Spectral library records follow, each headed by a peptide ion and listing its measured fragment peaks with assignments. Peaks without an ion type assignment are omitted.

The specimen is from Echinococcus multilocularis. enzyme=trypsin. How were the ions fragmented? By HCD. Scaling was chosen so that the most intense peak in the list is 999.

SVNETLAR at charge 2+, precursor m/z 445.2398
```text
72.0815 : 267 (immonium V),
86.0970 : 579 (immonium L/I),
87.0558 : 123 (immonium N),
102.0552 : 71 (immonium E),
159.1126 : 999 (a2),
175.1190 : 134 (y1),
187.1073 : 152 (b2),
359.2395 : 57 (y3),
460.2872 : 132 (y4),
589.3269 : 74 (y5),
627.3008 : 102 (b6-NH3),
703.3722 : 374 (y6)
```
Posterior probability: 99%

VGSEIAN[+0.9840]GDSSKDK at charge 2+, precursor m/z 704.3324
```text
129.1025 : 359 (a2),
147.1129 : 117 (y1),
157.0965 : 136 (b2),
217.0818 : 194 (internal SE),
226.1187 : 100 (b3-H2O),
244.1289 : 170 (b3),
256.0928 : 186 (internal GSE-H2O),
262.1406 : 90 (y2),
274.1032 : 218 (internal GSE),
330.1663 : 87 (internal SEI),
345.1771 : 75 (a4),
355.1616 : 430 (b4-H2O),
373.1713 : 340 (b4),
387.1884 : 155 (internal GSEI),
564.3007 : 226 (y5),
736.3477 : 459 (y7),
851.3742 : 651 (y8),
904.4007 : 123 (y9-H2O),
922.4110 : 999 (y9),
1035.4916 : 314 (y10)
```
Posterior probability: 99%